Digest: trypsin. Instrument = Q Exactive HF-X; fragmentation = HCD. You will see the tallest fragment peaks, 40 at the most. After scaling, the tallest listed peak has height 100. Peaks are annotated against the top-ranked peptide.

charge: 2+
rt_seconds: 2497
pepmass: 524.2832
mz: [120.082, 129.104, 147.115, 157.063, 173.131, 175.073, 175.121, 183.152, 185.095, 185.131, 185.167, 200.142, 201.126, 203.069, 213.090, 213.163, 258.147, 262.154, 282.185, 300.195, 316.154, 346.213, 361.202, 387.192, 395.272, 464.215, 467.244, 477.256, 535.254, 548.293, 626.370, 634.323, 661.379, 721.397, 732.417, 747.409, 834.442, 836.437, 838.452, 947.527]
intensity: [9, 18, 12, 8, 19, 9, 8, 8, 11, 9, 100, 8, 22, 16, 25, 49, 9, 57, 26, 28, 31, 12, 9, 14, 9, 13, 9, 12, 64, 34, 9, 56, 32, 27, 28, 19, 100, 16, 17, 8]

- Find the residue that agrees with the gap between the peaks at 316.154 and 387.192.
  That is a gap of 71.038, so it matches alanine (A) (residue mass 71.037).

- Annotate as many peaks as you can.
  147.115  y1 +K
346.213  y3 +AQ
477.256  y4 +M
548.293  y5 +A
661.379  y6 +I
732.417  y7 +A
203.069  b2 +SD
316.154  b3 +L
387.192  b4 +A
129.104  y1-H2O
258.147  y2-NH3
175.073  a2

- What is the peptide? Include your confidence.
  SDLAIAMAQK [very high, 99%]
Likely also present: VLSLVASDSR (2+), giving y1 175.121, b2 213.163, y2 262.154, b3 300.195, y4 464.215, y5 535.254, y6 634.323, y7 747.409, y8 834.442, y9 947.527